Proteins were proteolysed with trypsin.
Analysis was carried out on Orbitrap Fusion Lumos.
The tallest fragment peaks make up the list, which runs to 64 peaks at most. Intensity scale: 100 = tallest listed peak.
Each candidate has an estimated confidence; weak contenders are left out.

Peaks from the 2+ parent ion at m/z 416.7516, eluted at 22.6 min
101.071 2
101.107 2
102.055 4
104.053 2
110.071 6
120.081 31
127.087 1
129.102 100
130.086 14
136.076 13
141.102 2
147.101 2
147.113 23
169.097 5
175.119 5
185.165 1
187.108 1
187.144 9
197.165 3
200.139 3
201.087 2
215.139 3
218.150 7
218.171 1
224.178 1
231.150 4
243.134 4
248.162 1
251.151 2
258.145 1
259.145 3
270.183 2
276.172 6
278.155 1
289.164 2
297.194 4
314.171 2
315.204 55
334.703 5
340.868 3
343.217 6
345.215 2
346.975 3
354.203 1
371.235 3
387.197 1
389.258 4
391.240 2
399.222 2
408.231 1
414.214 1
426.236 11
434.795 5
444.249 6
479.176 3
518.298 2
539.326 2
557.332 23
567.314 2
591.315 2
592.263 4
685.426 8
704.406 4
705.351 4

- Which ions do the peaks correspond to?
  y(1) +K at 147.113 | y(2) +A at 218.150 | y(3) +P at 315.204 | y(4) +E at 444.249 | y(5) +L at 557.332 | y(6) +F at 704.406 | b(2) +KF at 276.172 | b(3) +L at 389.258 | b(4) +E at 518.298 | y(1)-H2O at 129.102 | y(1)-NH3 at 130.086 | y(2)-H2O at 200.139 | y(3)-H2O at 297.194 | y(4)-H2O at 426.236 | y(5)-H2O at 539.326 | b(2)-NH3 at 259.145 | a(1) at 101.107 | precursor-NH3²⁺ at 408.231 | internal PA-CO at 141.102 | internal PA at 169.097 | internal LE-CO at 215.139 | internal LE at 243.134 | immonium E at 102.055 | immonium F at 120.081

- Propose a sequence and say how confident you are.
  KFLEPAK
Certainty: confident

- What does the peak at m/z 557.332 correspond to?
  That's y(5) at m/z 557.332, in other words the last 5 residues (LEPAK), charge 1+.

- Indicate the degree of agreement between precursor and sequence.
  m/z calculated: 416.7500. Resulting error: +3.8 ppm.

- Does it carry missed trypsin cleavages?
  The peptide has 1, after K1.

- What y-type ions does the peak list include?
  y1, y2, y3, y4, y5 and y6.